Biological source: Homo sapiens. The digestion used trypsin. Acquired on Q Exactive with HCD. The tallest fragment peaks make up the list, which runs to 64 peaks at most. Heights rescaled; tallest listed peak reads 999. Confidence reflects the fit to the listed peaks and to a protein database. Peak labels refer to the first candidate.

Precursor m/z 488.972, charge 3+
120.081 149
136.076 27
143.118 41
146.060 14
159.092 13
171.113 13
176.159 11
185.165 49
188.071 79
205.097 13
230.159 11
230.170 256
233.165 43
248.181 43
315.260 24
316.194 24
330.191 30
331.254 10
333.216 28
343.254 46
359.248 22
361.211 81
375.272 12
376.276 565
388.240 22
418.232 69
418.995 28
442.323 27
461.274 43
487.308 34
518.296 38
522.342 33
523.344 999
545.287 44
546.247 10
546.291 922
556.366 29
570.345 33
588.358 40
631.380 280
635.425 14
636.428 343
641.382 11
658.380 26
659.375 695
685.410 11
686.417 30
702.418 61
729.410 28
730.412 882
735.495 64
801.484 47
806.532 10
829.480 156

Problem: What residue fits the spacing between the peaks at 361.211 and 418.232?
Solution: With a residue mass of 57.021, glycine (G) matches the gap of 57.021.

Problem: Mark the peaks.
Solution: 376.276: y1 +K(+229.16), 523.344: y2 +F, 636.428: y3 +L, 735.495: y4 +V, 806.532: y5 +A, 361.211: b1 +(+229.16)-M, 418.232: b2 +G, 546.291: b4 +AG, 659.375: b5 +I, 730.412: b6 +A, 829.480: b7 +V, 359.248: y1-NH3, 333.216: a1, 461.274: a3, 518.296: a4, 631.380: a5, 702.418: a6, 801.484: a7, 143.118: internal-GI-CO, 171.113: internal-GI, 120.081: imm(F), 230.170: tag ion

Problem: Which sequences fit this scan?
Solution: (+229.16)-MGAGIAVLFK(+229.16) 0.99

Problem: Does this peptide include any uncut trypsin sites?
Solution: Missed sites: 0.

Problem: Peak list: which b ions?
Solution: b1, b2, b4, b5, b6 and b7.